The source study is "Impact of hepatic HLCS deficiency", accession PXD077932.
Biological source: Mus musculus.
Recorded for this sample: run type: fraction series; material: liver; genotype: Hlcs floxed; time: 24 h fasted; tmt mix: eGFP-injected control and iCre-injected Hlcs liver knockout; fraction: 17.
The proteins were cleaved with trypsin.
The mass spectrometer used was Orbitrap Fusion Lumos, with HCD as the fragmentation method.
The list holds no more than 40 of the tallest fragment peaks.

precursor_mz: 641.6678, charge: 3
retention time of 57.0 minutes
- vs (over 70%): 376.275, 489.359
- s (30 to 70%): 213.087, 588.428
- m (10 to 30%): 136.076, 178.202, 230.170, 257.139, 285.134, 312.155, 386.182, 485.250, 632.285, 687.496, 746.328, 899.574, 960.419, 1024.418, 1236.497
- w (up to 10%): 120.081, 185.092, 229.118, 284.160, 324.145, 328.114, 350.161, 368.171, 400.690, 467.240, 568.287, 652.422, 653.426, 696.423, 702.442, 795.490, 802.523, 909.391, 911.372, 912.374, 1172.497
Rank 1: HFTVM[Oxidation]NYDPDVVLK[TMT6plex]
Probability: 99%
Chemical formula: C85[13C]4H136N19[15N]O25S | Monoisotopic mass: 1921.9811 Da | Error: +0.3 ppm | Bonds covered: 12 of 13 | Species: Mus musculus
Peak labels: [(120.081, "imm F"), (136.076, "imm Y"), (185.092, "internal DP-CO"), (213.087, "internal DP"), (230.170, "tag ion"), (257.139, "a2"), (285.134, "b2"), (312.155, "internal PDV"), (328.114, "internal DPD"), (368.171, "b3-H2O"), (376.275, "y1"), (386.182, "b3"), (467.240, "b4-H2O"), (485.250, "b4"), (489.359, "y2"), (568.287, "b5-CH4SO"), (588.428, "y3"), (632.285, "b5"), (687.496, "y4"), (746.328, "b6"), (802.523, "y5"), (899.574, "y6"), (909.391, "b7"), (960.419, "b8-CH4SO"), (1024.418, "b8"), (1172.497, "b10-CH4SO"), (1236.497, "b10")]